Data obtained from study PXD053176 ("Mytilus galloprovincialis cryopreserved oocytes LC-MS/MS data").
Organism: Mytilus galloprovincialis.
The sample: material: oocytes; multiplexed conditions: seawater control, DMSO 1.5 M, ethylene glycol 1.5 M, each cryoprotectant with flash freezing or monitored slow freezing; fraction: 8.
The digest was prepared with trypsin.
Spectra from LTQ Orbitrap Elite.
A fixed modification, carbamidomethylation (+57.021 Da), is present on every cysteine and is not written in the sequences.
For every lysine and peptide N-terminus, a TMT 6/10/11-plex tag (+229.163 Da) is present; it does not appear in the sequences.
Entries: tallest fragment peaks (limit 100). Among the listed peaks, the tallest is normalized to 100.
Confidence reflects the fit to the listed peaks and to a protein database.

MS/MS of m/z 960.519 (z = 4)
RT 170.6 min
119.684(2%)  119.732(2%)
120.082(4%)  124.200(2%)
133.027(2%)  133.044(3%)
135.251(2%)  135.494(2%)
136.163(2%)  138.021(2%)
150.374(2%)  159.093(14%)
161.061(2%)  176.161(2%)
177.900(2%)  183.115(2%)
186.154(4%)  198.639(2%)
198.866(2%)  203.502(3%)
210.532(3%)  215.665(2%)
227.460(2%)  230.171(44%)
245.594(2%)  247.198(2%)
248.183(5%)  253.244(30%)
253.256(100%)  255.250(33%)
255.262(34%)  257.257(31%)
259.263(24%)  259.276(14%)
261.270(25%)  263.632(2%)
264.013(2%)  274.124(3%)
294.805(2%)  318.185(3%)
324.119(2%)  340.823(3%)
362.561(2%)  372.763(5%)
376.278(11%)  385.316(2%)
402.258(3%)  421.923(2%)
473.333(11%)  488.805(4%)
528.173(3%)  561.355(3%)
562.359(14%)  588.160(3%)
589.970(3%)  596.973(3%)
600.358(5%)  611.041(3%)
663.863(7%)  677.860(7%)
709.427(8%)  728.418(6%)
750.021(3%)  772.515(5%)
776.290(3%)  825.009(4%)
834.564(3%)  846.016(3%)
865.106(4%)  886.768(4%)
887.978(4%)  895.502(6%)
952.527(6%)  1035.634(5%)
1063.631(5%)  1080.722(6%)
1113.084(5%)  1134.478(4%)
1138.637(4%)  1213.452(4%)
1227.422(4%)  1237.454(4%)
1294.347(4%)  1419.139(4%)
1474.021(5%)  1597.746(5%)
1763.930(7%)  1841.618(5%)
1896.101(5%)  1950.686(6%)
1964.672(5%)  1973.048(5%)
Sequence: KNAFGSMCIFGEDNKNSISGVWFWK (prob. 90%)
Molecular formula: C165[13C]16H272N38[15N]4O45S2
Theoretical neutral mass: 3838.0146 Da
Cleavages seen: 10 of 24
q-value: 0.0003
Observed mass: 3838.047 Da
Order not shown by the fragments: K1-A3, F4-G5, M7-C8, I9-F10, G11-I18, S19-V21
Explained peaks:
230.17 → tag ion
159.09 → immonium W
562.36 → y2
376.28 → y1
709.43 → y3
677.86 → b8²⁺
895.50 → y4
1035.63 → a6
1063.63 → b6
1113.08 → y15²⁺
772.52 → b3
1138.64 → y7
488.81 → b5²⁺
120.08 → immonium F
133.04 → immonium C(cam)